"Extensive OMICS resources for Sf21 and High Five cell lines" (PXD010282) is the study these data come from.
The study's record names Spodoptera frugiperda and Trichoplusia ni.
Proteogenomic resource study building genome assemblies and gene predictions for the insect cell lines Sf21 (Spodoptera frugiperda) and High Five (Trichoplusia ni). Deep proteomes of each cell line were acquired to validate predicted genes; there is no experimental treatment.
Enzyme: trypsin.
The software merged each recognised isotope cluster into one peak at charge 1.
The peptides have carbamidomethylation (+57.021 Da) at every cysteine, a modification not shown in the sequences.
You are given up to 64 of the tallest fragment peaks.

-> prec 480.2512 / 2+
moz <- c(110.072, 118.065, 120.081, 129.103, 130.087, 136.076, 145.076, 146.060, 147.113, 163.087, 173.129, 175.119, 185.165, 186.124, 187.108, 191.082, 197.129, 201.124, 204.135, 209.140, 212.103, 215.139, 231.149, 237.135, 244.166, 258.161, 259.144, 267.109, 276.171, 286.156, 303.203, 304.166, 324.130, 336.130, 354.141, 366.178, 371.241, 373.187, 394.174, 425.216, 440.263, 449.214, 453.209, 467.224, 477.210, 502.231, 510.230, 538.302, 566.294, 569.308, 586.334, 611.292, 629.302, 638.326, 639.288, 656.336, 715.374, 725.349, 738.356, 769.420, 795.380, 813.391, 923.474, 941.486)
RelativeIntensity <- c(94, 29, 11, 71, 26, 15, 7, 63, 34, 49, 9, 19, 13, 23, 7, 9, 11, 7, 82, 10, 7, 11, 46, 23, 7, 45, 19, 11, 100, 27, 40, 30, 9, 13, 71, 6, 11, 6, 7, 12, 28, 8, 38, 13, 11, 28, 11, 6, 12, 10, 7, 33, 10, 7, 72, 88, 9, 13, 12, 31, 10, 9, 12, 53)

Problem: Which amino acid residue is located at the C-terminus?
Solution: K (lysine).

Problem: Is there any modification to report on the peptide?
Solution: Yes. On the peptide: oxidation to kynurenine on W1.

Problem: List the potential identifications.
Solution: W[Trp->Kynurenin]LSEHVGK, 90%

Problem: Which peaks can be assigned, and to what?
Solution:
276.171  a2+
110.072  imm(H)
656.336  y6+
204.135  y2+
639.288  b5-H2O+
354.141  internal SEH
129.103  y1-H2O+
163.087  a1+
303.203  y3+
453.209  internal SEHV
147.113  y1+
769.420  y7+
304.166  b2+
440.263  y4+
502.231  b4-H2O+
286.156  b2-H2O+
130.087  y1-NH3+
237.135  internal HV
186.124  y2-H2O+
336.130  internal SEH-H2O
467.224  internal LSEH
738.356  b6-H2O+
267.109  internal EH
795.380  b7-H2O+
209.140  internal HV-CO
569.308  y5+
173.129  internal LS-CO
813.391  b7+
187.108  y2-NH3+
638.326  y6-H2O+
201.124  internal LS
366.178  internal EHV
373.187  b3-H2O+

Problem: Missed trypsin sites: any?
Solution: None were missed.